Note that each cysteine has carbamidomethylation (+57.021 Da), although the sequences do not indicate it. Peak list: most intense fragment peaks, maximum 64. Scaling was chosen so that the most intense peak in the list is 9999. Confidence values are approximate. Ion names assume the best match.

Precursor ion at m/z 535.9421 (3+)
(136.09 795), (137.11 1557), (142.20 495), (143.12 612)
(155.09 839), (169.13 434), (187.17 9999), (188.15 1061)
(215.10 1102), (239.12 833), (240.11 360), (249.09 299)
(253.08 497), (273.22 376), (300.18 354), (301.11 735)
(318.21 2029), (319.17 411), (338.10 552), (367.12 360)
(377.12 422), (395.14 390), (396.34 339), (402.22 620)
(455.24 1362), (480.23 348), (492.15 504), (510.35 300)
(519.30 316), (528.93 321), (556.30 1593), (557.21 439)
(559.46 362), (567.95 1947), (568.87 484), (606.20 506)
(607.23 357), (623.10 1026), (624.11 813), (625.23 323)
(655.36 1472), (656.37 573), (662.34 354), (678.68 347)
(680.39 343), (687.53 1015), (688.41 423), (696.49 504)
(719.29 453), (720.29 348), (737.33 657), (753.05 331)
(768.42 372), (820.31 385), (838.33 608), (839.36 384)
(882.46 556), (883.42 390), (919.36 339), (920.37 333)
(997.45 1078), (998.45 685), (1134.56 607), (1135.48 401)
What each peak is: y1 +K(+8) 155.09; y2 +Y 318.21; y3 +H 455.24; y4 +T 556.30; y5 +V 655.36; y6 +I 768.42; y7 +N 882.46; y8 +D 997.45; y9 +H 1134.56; y9²⁺ 567.95; y11²⁺ +EQ 696.49; y12²⁺ +L 753.05; b2 +TL 215.10; b7 838.33; y1-H2O 137.11; y2-H2O 300.18; y2-NH3 301.11; y11-H2O²⁺ 687.53; b7-H2O 820.31; a2 187.17; y10-H2O²⁺ or y10-NH3²⁺ 623.10; imm(Y) 136.09; y4+i 557.21; y5+i 656.37; b7+i 839.36; y7+i 883.42; y8+i 998.45; y9+i 1135.48
Top hit: TLEQHDNIVTHYK(+8) - confident
PTMs: a heavy SILAC label on K13; Formula: C64[13C]6H108N18[15N]2O23; Theoretical neutral mass: 1604.8038 Da; Error: +0.4 ppm; Matched intensity: 67%; Cleavages seen: 11 of 12; Source protein: General vesicular transport factor p115 (USO1, O60763); Position in protein: 644-656

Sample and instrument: Derived from Homo sapiens. Spectrometer: Orbitrap Fusion. Fragment tolerance: 0.5 m/z.